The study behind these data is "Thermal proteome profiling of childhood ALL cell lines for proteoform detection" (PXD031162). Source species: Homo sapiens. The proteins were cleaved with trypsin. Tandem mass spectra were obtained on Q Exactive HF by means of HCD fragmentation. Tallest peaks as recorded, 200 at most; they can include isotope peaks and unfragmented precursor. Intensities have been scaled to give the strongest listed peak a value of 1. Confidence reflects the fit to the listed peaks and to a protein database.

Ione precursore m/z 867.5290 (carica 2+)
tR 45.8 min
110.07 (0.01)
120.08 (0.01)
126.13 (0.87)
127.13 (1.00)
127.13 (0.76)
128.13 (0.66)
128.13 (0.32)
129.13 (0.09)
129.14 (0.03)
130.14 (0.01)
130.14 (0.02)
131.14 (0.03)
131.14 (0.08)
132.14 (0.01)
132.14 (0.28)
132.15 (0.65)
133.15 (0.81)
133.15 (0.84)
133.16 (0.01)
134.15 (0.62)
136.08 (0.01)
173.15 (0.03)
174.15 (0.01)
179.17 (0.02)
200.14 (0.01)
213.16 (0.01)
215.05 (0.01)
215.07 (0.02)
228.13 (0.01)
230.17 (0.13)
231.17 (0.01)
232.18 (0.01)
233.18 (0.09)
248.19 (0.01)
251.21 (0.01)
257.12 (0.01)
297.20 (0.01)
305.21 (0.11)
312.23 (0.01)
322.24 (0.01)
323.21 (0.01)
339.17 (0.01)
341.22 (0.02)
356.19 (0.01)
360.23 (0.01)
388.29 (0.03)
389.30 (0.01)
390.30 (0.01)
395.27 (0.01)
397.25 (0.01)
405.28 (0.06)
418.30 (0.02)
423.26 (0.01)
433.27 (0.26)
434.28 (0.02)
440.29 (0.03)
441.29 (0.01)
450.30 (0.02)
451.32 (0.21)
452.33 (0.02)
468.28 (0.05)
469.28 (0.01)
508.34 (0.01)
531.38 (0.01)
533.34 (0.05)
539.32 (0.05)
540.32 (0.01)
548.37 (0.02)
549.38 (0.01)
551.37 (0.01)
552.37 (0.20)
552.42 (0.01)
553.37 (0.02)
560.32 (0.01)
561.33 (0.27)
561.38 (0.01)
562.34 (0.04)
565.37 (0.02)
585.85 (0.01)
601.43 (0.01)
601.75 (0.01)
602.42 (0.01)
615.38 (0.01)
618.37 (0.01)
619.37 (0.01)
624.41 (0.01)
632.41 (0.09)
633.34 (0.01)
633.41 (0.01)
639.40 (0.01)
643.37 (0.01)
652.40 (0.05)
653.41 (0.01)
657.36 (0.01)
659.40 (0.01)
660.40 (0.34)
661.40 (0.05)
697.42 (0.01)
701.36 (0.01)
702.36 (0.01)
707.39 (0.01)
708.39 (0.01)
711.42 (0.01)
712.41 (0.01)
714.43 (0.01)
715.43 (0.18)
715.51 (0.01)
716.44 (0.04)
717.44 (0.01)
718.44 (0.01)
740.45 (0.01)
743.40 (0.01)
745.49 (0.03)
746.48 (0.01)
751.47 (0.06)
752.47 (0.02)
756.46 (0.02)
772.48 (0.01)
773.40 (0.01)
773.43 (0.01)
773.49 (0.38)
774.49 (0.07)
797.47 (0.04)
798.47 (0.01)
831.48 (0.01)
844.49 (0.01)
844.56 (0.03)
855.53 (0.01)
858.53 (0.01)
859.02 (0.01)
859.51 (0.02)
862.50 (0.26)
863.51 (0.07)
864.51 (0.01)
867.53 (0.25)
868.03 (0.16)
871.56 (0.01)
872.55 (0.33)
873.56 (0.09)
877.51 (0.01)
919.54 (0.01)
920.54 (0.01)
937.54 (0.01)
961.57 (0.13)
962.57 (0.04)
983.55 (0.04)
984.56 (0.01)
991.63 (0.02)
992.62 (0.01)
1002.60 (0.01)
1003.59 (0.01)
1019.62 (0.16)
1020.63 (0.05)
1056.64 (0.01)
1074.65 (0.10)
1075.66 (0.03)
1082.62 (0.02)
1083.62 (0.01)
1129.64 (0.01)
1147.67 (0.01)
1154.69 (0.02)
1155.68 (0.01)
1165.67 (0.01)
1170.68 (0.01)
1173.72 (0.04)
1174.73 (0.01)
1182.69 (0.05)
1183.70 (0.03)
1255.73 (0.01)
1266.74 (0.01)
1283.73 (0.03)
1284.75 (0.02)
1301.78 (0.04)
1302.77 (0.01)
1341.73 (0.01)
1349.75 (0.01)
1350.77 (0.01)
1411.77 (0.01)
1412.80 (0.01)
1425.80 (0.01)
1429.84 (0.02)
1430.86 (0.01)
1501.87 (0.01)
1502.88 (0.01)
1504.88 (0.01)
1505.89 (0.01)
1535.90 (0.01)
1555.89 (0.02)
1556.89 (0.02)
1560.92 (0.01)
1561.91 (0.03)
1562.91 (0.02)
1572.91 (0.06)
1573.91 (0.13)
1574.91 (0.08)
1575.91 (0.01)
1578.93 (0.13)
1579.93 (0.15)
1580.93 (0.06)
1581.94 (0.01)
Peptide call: (tmtpro)-QQVLVFYTK(tmtpro) (near certain, 99%)
Precursor error: +3.6 ppm; Backbone bonds with an ion: 8 of 8; From protein: FHF complex subunit HOOK interacting protein 2A (FHIP2A, Q5W0V3); Position in protein: 105-113; Species: Homo sapiens; Observed mass: 1733.043 Da; Order not shown by the fragments: none
Ions assigned:
- 127.13: reporter
- 126.13: reporter
- 133.15: reporter
- 133.15: reporter
- 127.13: reporter
- 128.13: reporter
- 132.15: reporter
- 134.15: reporter
- 773.49: b4
- 660.40: b3
- 872.55: b5
- 128.13: reporter
- 132.14: reporter
- 561.33: b2
- 862.50: y4
- 433.27: b1
- 867.53: parent²⁺
- 451.32: y1
- 552.37: y2
- 715.43: y3
- 868.03: parent²⁺ isotope
- 1019.62: b6
- 961.57: y5
- 305.21: cleaved tag
- 1074.65: y6
- 632.41: a3
- 129.13: reporter
- 873.56: b5 isotope
- 131.14: reporter
- 774.49: b4 isotope
- 863.51: y4 isotope
- 405.28: a1
- 661.40: b3 isotope
- 533.34: a2
- 1182.69: b7
- 1020.63: b6 isotope
- 1173.72: y7
- 962.57: y5 isotope
- 1301.78: y8
- 716.44: y3 isotope
- 562.34: b2 isotope
- 745.49: a4
- 1075.66: y6 isotope
- 844.56: a5
- 440.29: internal QVLV
- 129.14: reporter
- 1283.73: b8
- 131.14: reporter
- 991.63: a6
- 553.37: y2 isotope
- 130.14: reporter
- 452.33: y1 isotope
- 1154.69: a7
- 434.28: b1 isotope
- 341.22: internal QVL
- 756.46: b4-NH3
- 1302.77: y8 isotope
- 120.08: imm. F
- 1174.73: y7 isotope
- 855.53: b5-NH3
- 633.41: a3 isotope
- 228.13: internal QV
- 844.49: y4-H2O
- 200.14: internal QV-CO
- 130.14: reporter
- 1002.60: b6-NH3
- 213.16: internal VL
- 859.02: parent-NH3²⁺
- 360.23: internal LVF
- 441.29: internal QVLV isotope
- 864.51: y4 2nd isotope
- 136.08: imm. Y
- 643.37: b3-NH3
- 717.44: y3 2nd isotope
- 697.42: y3-H2O
- 132.14: reporter
- 718.44: y3 3rd isotope
- 1003.59: b6-NH3 isotope
- 1056.64: y6-H2O
- 1165.67: b7-NH3
- 858.53: parent-H2O²⁺
- 312.23: internal VLV
Probably mixed in: (tmtpro)-YALVWGTSTK(tmtpro)/2 at m/z 867.51, with b2 539.32, y3 639.40, b3 652.40, y4 740.45, b4 751.47, y5 797.47, b5 937.54, y6 983.55, y7 1082.62, y9 1266.74